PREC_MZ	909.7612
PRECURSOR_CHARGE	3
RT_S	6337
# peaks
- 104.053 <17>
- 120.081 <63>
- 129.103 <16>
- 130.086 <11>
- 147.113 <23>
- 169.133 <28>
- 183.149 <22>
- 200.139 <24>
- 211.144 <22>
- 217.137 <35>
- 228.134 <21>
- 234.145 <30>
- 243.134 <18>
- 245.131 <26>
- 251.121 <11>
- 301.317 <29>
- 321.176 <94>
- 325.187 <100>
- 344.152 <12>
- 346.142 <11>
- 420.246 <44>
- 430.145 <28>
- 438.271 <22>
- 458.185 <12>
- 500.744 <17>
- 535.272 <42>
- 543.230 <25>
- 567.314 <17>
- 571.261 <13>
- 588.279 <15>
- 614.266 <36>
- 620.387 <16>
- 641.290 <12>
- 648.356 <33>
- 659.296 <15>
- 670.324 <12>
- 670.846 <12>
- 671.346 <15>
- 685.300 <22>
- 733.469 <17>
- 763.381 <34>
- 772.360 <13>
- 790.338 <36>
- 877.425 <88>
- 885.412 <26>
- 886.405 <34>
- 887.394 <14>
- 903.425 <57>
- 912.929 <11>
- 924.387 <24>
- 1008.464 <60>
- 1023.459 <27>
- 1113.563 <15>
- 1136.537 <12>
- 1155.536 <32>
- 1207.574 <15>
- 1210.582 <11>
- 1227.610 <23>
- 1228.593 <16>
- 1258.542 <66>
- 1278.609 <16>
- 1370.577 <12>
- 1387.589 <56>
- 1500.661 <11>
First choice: LMSANASDLPLNIECFMNDLDVSSK 0.99
Chemical formula: C115H187N29O41S3
Share of listed intensity explained: 74%
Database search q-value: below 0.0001
Protein's organism: Mus musculus
Ion assignments:
104.053: immonium M
120.081: immonium F
129.103: y1-H2O
130.086: y1-NH3
147.113: y1
183.149: LP-CO internal
200.139: LN-CO internal
211.144: LP internal
217.137: a2
228.134: LN internal
234.145: y2
243.134: IE internal
245.131: b2
321.176: y3
325.187: PLN internal
346.142: IEC internal
420.246: y4
438.271: LPLN internal
458.185: NDLD internal
535.272: y5
567.314: PLNIE internal
588.279: b6
648.356: y6
670.324: PLNIEC internal
763.381: y7
790.338: b8
877.425: y8
885.412: b9-H2O
886.405: b9-NH3
903.425: b9
912.929: y16(2+)
1008.464: y9
1113.563: b11
1155.536: y10
1210.582: b12-NH3
1227.610: b12
1258.542: y11
1387.589: y12
1500.661: y13

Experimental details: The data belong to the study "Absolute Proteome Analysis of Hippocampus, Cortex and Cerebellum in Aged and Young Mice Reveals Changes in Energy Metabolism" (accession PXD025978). The material is from Mus musculus. Recorded for this sample: strain: C57BL/10J; extract: SDS lysate, MED FASP LysC and trypsin digest. Digest: trypsin. The measurements used Q Exactive HF as the mass spectrometer and HCD for fragmentation.